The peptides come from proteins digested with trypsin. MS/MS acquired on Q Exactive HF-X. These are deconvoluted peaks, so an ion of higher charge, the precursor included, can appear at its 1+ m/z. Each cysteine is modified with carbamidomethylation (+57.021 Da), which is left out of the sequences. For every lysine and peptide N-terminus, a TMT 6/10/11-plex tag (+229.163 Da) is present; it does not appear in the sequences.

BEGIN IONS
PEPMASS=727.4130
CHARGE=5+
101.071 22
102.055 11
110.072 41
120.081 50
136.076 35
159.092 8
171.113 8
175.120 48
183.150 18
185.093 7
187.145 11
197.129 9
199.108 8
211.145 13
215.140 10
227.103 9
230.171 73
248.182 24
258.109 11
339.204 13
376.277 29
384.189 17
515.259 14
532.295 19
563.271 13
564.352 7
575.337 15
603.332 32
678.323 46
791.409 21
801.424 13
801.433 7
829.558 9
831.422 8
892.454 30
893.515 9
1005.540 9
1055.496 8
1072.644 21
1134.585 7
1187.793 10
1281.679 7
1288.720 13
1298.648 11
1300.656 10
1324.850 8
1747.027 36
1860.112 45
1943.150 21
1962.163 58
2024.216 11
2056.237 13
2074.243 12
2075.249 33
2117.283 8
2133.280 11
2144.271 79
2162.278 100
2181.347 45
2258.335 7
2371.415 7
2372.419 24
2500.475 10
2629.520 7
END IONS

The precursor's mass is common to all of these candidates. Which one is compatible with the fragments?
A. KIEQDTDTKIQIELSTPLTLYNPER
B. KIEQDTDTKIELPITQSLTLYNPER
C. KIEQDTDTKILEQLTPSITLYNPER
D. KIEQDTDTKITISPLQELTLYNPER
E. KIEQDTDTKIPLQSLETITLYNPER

Candidate D, KIEQDTDTKITISPLQELTLYNPER. In terms of matched b and y ions, the counts are 11 for A, 11 for B, 11 for C, 15 for D and 11 for E.

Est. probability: 99%
Matched peaks: {"230.171": "whole tag", "175.120": "y1", "678.323": "y5", "1860.112": "b10", "1747.027": "b9", "136.076": "immonium Y", "892.454": "y7", "101.071": "immonium Q", "1943.150": "b11-H2O", "791.409": "y6", "1072.644": "b5", "384.189": "y3-NH3", "515.259": "y4", "1288.720": "b7", "2056.237": "b12-H2O", "339.204": "internal PLQ", "2074.243": "b12", "102.055": "immonium E", "1005.540": "y8", "829.558": "b3", "2371.415": "b15", "2258.335": "b14", "1134.585": "y9"}